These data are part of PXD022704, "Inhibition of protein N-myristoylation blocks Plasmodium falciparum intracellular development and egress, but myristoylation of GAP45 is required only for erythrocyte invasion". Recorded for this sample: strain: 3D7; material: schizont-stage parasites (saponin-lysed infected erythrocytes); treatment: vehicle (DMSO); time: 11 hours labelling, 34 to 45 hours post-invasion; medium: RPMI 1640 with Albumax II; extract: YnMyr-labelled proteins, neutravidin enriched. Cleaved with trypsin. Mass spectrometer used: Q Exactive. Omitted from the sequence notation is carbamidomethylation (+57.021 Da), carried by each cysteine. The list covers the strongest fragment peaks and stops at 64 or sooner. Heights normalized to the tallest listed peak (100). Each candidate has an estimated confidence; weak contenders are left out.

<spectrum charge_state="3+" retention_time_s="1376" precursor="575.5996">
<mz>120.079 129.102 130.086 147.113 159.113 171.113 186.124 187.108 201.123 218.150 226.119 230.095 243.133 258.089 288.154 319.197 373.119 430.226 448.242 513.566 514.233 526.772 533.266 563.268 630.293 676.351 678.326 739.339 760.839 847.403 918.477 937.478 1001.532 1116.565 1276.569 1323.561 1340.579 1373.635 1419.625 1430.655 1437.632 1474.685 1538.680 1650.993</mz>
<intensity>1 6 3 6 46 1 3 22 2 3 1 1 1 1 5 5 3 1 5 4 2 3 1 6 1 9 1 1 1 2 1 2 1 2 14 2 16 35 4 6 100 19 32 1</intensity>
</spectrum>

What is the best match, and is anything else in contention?
- SVTPCDM[Oxidation]NKLDETAK: almost certain

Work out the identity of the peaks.
129.10 y1-H2O
130.09 y1-NH3
147.11 y1
159.11 a2
187.11 b2
201.12 y2-NH3
218.15 y2
230.10 int PC-CO
258.09 int PC
288.15 b3
319.20 y3
373.12 int PCD
430.23 y4-H2O
448.24 y4
513.57 y13+++
533.27 y9++
563.27 y5
676.35 y6
760.84 y13-H2O++
1001.53 y9-CH4SO
1323.56 y11-NH3
1340.58 y11
1373.64 y12-CH4SO
1419.63 y12-H2O
1437.63 y12
1474.69 y13-CH4SO
1538.68 y13